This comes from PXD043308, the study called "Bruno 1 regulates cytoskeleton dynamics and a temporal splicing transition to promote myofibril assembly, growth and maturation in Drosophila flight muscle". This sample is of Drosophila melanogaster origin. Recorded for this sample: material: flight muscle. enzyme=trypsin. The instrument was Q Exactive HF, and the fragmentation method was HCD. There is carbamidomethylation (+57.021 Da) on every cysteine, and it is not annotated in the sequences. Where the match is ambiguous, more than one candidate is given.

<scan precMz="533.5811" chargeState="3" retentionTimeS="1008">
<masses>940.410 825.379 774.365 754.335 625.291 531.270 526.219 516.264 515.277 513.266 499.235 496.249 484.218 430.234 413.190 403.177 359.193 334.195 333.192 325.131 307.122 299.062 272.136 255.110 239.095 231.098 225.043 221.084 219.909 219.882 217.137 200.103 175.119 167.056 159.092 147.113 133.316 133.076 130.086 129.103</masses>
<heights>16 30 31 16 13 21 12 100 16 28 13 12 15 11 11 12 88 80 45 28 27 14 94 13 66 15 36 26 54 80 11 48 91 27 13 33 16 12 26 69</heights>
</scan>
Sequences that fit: {"KTEATQDAEEHPDK": "high"}
Theoretical neutral mass: 1597.7220 Da | Precursor error: -0.3 ppm | Share of listed intensity explained: 30% | Bond coverage: 9 of 13 | Measured neutral mass: 1597.721 Da | Order not shown by the fragments: K1-E3, H11-D13
Assigned peaks:
y1-H2O	129.10
y1-NH3	130.09
y1	147.11
b3	359.19
y7(2+)	413.19
b4	430.23
y4	496.25
b5-H2O	513.27
y9-NH3(2+)	526.22
b5	531.27
y5	625.29
y6	754.34
b7	774.37
y7	825.38
y8	940.41